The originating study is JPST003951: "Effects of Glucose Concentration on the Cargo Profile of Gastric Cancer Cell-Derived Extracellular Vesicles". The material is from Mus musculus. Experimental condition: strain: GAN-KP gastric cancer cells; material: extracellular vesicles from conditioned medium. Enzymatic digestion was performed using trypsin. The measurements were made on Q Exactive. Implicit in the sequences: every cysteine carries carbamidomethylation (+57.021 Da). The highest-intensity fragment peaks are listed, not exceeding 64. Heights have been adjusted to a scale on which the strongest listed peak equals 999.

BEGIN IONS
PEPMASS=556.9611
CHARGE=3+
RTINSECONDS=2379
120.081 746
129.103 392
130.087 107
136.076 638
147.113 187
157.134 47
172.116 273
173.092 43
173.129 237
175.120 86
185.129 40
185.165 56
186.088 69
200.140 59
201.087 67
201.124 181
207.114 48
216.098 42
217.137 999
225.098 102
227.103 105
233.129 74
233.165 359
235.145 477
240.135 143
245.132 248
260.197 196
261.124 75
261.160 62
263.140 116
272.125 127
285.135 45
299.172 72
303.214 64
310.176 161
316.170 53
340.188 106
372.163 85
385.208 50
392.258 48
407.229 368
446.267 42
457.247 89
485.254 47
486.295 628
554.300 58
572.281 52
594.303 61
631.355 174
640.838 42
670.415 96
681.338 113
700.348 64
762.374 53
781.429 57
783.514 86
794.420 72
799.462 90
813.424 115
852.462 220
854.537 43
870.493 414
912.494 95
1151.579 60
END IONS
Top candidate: FIEKEDLLSHFYK, probability 0.99
Modifications: none | Formula: C80H117N17O22 | Mass error: +3.3 ppm | Matched intensity: 31% | Protein match: Acyl-CoA:lysophosphatidylglycerol acyltransferase 1 (Lpgat1, Q91YX5) | Residues: 307-319 | Observed mass: 1667.861 Da | Order not shown by the fragments: F1-I2, E3-K4, E5-D6
Fragment annotation: 120.08 [immonium F]; 136.08 [immonium Y]; 129.10 [y1-18]; 233.17 [a2]; 147.11 [y1]; 310.18 [y2]; 681.34 [y5]; 130.09 [y1-17]; 457.25 [y3]; 794.42 [y6]; 261.16 [b2]; 594.30 [y4]; 1151.58 [y9]; 762.37 [b6]; 485.25 [internal LSHF]